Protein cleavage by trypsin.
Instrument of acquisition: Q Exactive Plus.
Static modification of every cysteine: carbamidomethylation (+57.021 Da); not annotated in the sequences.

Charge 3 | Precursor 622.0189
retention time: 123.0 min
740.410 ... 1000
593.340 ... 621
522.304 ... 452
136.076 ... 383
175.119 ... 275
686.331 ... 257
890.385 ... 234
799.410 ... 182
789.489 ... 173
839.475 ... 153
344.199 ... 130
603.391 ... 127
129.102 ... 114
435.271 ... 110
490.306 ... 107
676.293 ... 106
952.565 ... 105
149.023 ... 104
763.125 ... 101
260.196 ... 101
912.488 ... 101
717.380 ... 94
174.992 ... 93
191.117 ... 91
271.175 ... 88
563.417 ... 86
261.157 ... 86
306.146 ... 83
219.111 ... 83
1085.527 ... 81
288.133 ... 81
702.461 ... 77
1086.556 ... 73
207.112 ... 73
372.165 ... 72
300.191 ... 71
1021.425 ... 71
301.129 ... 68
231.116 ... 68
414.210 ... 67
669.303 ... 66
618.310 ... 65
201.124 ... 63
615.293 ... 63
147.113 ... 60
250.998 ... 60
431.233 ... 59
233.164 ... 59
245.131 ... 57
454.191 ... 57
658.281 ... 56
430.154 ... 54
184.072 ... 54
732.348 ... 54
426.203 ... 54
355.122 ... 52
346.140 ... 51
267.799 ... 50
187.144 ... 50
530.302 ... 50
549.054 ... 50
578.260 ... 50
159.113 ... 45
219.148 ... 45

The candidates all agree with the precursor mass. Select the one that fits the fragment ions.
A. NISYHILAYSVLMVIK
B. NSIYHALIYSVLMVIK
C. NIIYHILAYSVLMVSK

B, which is NSIYHALIYSVLMVIK. The b and y ions that match come to 9 for A, 11 for B and 1 for C.

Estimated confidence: 99%
Fragment ions: 147.113 y1, 260.196 y2, 490.306 y4, 603.391 y5, 702.461 y6, 789.489 y7, 952.565 y8, 615.293 b5, 686.331 b6, 799.410 b7, 912.488 b8, 129.102 y1-18, 184.072 b2-18, 669.303 b6-17, 300.191 SVL internal, 344.199 VLM internal, 372.165 YHA internal, 431.233 SVLM internal, 136.076 Y immonium
Looks chimeric with: FGVEQDVDMVFASFIR (3+), giving 175.119 y1, 435.271 y3, 522.304 y4, 593.340 y5, 676.293 b6, 740.410 y6, 839.475 y7, 890.385 b8, 1021.425 b9